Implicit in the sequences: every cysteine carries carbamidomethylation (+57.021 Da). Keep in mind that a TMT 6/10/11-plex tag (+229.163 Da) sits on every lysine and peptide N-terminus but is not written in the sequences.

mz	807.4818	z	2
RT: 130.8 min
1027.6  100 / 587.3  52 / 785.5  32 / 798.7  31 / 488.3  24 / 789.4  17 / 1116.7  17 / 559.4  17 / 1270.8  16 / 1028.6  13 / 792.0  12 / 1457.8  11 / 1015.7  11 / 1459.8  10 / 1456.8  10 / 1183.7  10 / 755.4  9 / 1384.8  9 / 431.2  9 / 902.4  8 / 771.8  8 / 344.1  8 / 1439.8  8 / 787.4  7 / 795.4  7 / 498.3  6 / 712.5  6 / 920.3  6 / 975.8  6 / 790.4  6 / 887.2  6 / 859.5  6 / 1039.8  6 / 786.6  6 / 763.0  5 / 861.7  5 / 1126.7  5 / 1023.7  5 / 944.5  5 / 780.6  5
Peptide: NSGVPAFLTPLLR 99%
Modifications: only the fixed ones
Formula: C72[13C]4H125N18[15N]O19
Calculated mass: 1612.9504 Da
Mass error: -0.8 ppm
Share of listed intensity explained: 66%
Backbone bonds with an ion: 9 of 12
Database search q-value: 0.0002
Protein: Huntingtin (HTT, P42858)
Location: 2381-2393
Organism: Homo sapiens
Order taken from the database: P5-A6, P10-L12
Ions assigned: 344.1: b1, 431.2: b2, 488.3: b3, 498.3: y4, 559.4: a4, 587.3: b4, 712.5: y6, 755.4: b6, 798.7: precursor-H2O(2+), 859.5: y7, 902.4: b7, 1015.7: b8, 1027.6: y9, 1028.6: y9 M+1, 1116.7: b9, 1126.7: y10, 1183.7: y11, 1270.8: y12, 1439.8: b12

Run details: The sample under study is from Homo sapiens. Experimental condition: fraction: 2. Digested with trypsin. The mass spectrometer used was Orbitrap Fusion Lumos, with CID as the fragmentation method. Expect fragment mass errors of up to 0.5 m/z.